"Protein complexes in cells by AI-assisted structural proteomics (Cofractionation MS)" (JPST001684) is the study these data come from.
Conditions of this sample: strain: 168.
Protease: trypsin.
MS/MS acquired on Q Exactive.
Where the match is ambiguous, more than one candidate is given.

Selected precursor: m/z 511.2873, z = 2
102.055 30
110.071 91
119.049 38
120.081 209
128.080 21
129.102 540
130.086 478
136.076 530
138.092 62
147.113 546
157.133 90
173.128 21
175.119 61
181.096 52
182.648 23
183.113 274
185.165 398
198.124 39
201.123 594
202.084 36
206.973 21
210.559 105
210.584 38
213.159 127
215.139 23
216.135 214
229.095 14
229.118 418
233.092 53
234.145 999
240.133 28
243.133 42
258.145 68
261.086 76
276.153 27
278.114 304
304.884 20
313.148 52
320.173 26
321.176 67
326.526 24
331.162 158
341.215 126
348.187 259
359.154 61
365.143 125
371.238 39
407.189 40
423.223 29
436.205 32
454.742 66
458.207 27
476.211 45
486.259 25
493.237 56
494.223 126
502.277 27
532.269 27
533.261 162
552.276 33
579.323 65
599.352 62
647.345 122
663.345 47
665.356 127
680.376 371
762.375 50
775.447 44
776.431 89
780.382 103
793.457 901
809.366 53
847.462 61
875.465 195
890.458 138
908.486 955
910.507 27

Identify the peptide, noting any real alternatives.
- LDLTRFEK 0.99

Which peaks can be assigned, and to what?
immonium E 102.055, immonium F 120.081, y1-18 129.102, y1-17 130.086, y1 147.113, a2 201.123, internal LT 215.139, b2 229.118, y2-18 258.145, y2 276.153, internal LTR 371.238, y3 423.223, y7^2 454.742, precursor-18^2 502.277, y4 579.323, b5 599.352, y5-17 663.345, y5 680.376, y6-18 775.447, y6-17 776.431, y6 793.457, a7 847.462, b7 875.465, y7-18 890.458, y7 908.486

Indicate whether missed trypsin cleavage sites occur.
Cleavage did not occur after R5; the total is 1.

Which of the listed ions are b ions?
b2, b5 and b7.